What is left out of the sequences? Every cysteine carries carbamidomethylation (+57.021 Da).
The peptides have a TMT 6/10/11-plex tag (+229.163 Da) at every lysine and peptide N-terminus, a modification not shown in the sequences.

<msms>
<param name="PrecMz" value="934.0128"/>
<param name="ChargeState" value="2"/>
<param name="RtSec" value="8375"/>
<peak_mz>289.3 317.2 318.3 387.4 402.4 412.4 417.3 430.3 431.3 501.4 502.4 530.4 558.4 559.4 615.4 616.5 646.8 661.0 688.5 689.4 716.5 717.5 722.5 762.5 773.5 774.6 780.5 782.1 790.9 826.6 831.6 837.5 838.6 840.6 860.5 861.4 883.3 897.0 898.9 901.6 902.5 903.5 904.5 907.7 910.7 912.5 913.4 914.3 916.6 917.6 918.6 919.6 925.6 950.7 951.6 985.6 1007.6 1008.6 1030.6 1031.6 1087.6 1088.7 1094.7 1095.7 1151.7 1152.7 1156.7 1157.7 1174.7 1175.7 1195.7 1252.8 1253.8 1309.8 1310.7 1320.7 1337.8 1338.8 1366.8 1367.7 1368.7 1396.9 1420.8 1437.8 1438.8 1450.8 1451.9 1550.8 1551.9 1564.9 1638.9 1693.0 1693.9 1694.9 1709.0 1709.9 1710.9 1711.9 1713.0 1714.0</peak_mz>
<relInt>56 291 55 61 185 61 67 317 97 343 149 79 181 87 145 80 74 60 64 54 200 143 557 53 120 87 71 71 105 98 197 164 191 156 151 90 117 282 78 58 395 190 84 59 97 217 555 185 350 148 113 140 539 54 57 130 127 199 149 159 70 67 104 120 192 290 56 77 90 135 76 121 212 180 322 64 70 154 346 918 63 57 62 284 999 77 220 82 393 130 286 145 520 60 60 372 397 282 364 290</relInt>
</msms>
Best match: SIAGGTGSGLGSYLLER, 0.99
Mods: only the fixed ones
Mass error: +3.2 ppm
Share of listed intensity explained: 29%
Bonds covered: 15 of 16
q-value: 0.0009
Neutral mass: 1866.011 Da
Specificity: one end was not made by the enzyme
Peak identities:
| m/z | ion |
|---|---|
| 289.3 | a1 |
| 317.2 | b1 |
| 402.4 | a2 |
| 412.4 | b2-H2O |
| 417.3 | y3 |
| 430.3 | b2 |
| 431.3 | b2+i |
| 501.4 | b3 |
| 502.4 | b3+i |
| 558.4 | b4 |
| 559.4 | b4+i |
| 615.4 | b5 |
| 688.5 | a6 |
| 716.5 | b6 |
| 762.5 | y6-H2O |
| 773.5 | b7 |
| 780.5 | y6 |
| 837.5 | y7 |
| 860.5 | b8 |
| 861.4 | b8+i |
| 950.7 | y8 |
| 1007.6 | y9 |
| 1030.6 | b10 |
| 1087.6 | b11 |
| 1094.7 | y10 |
| 1151.7 | y11 |
| 1156.7 | b12-H2O |
| 1157.7 | b12-NH3 |
| 1174.7 | b12 |
| 1252.8 | y12 |
| 1309.8 | y13 |
| 1320.7 | b13-NH3 |
| 1337.8 | b13 |
| 1366.8 | y14 |
| 1420.8 | y15-NH3 |
| 1437.8 | y15 |
| 1450.8 | b14 |
| 1550.8 | y16 |
| 1693.0 | b16 |

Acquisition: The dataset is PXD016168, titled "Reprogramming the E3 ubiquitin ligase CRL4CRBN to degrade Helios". Sample: Homo sapiens. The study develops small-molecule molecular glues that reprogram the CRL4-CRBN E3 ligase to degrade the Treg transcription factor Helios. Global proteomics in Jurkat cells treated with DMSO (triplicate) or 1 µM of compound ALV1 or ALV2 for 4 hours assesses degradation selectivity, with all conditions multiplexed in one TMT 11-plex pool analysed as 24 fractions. Digestion protease: trypsin. Instrument used: Orbitrap Fusion Lumos. Fragmentation used: CID. Low-resolution MS/MS; allow 0.5 m/z on fragment masses.